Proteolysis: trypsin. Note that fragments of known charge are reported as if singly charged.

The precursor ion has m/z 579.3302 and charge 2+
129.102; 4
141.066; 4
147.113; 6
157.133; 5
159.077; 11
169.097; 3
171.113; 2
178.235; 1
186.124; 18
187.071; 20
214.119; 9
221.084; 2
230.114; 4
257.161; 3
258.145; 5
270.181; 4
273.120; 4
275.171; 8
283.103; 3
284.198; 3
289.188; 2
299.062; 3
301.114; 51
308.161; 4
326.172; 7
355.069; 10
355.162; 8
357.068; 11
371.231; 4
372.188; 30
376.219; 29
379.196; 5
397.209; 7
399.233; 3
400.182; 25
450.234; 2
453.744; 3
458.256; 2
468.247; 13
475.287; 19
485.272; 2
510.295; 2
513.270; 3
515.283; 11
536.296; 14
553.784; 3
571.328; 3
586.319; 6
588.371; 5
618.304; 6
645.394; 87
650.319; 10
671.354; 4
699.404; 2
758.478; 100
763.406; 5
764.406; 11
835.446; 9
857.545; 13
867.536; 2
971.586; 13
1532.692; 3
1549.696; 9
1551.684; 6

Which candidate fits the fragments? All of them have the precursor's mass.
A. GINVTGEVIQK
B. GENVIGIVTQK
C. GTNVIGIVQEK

The answer is B. Compare the matched b and y ions: 4 for A, 13 for B and 5 for C.

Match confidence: very strong
Assignments:
| m/z | ion |
|---|---|
| 129.102 | y(1)-H2O |
| 147.113 | y(1) |
| 159.077 | a(2) |
| 171.113 | internal-IG |
| 186.124 | internal-NV-CO |
| 187.071 | b(2) |
| 214.119 | internal-NV |
| 230.114 | internal-TQ |
| 257.161 | y(2)-H2O |
| 258.145 | y(2)-NH3 |
| 270.181 | internal-VIG |
| 273.120 | a(3) |
| 275.171 | y(2) |
| 283.103 | b(3)-H2O |
| 284.198 | internal-IGI |
| 301.114 | b(3) |
| 371.231 | y(7)-NH3(2+) |
| 372.188 | a(4) |
| 376.219 | y(3) |
| 400.182 | b(4) |
| 475.287 | y(4) |
| 485.272 | a(5) |
| 513.270 | b(5) |
| 588.371 | y(5) |
| 645.394 | y(6) |
| 758.478 | y(7) |
| 857.545 | y(8) |
| 971.586 | y(9) |